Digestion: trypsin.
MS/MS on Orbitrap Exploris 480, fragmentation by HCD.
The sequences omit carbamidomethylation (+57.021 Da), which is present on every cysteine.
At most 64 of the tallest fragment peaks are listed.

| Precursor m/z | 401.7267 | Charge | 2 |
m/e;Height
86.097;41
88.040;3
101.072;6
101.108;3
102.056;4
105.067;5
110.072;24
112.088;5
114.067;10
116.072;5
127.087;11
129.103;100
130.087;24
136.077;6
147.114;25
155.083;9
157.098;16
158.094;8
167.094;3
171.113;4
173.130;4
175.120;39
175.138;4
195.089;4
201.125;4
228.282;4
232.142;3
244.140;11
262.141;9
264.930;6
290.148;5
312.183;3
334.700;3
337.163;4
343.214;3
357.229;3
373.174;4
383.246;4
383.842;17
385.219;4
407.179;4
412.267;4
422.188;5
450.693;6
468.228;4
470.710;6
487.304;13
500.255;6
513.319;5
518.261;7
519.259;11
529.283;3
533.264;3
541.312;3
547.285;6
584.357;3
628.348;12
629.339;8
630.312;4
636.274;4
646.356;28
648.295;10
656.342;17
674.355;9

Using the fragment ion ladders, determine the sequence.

In neutral form, the 2+ precursor at m/z 401.7267 has a mass of 801.439 Da.

y ions: C-terminus first, starting mass water plus a proton (19.018):
y1 147.114: +128.096 = K
y2 262.141: +115.027 = D
y4 547.285: +285.144 = possibly E + R, or V + W (order not shown)
y5 646.356: +99.071 = V
MH+ minus the last y ion: 156.09 = possibly R, or G + V (order not shown)

b ions: N-terminus first, starting mass one proton (1.007):
b? 157.098: +156.091 = possibly R, or G + V (order not shown)
b? 412.267: +255.169 = possibly R + V (order not shown)
b? 541.312: +129.045 = E
b? 656.342: +115.030 = D
(MH+ - H2O) less the final b ion: 128.09 = K

Joining the ladders at b 412.267 and y 547.285: 156.10 = R

Result: (156.091 Da)VREDK, incomplete where a mass is shown.

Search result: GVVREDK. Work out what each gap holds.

GV weighs 156.090, for the gap of 156.091.
The peptide's calculated mass is 801.434 Da.

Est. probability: 95%
Labelled peaks:
* 88.040 = Imm-D
* 101.108 = Imm-K
* 102.056 = Imm-E
* 112.088 = Imm-R-NH3
* 129.103 = a2
* 130.087 = y1-NH3
* 147.114 = y1
* 157.098 = b2
* 262.141 = y2
* 373.174 = y3-H2O
* 385.219 = internal VRE
* 412.267 = b4
* 513.319 = a5
* 541.312 = b5
* 547.285 = y4
* 628.348 = y5-H2O
* 646.356 = y5
* 656.342 = b6